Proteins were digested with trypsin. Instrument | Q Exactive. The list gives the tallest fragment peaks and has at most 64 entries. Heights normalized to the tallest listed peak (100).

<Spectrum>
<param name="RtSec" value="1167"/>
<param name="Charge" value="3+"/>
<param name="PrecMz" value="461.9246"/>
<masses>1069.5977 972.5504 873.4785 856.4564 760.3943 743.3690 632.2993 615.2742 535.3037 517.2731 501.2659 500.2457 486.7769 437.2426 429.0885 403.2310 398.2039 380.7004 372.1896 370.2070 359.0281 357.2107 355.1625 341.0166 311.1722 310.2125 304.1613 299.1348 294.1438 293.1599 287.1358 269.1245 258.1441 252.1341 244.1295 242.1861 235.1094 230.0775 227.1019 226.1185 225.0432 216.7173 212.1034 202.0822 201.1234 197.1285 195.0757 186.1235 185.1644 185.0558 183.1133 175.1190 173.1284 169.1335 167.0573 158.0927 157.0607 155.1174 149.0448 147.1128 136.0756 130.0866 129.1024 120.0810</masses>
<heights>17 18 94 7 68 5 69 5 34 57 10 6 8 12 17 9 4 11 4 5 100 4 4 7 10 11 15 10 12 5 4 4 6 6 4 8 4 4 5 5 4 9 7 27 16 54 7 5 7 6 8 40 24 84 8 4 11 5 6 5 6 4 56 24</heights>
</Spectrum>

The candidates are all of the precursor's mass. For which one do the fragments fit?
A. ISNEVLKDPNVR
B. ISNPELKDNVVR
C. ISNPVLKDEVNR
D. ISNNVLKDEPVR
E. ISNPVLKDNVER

E
b and y ions matched in the spectrum: 4 for A, 6 for B, 12 for C, 5 for D and 14 for E.

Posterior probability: 99%
Fragment assignments:
873.4785 → y7
169.1335 → PV-28 internal
632.2993 → y5
760.3943 → y6
517.2731 → y4
197.1285 → PV internal
175.1190 → y1
535.3037 → y9^2
202.0822 → SN internal
173.1284 → a2
972.5504 → y8
1069.5977 → y9
201.1234 → b2
304.1613 → y2
437.2426 → y7^2
380.7004 → y6^2
310.2125 → PVL internal
299.1348 → SNP internal
311.1722 → NPV internal
403.2310 → y3
183.1133 → b2-18
242.1861 → LK internal
486.7769 → y8^2
212.1034 → NP internal
856.4564 → y7-17
500.2457 → y4-17
743.3690 → y6-17
615.2742 → y5-17
158.0927 → y1-17
398.2039 → SNPV internal
357.2107 → LKD internal
287.1358 → y2-17
372.1896 → y6-17^2
230.0775 → DN internal
244.1295 → KD internal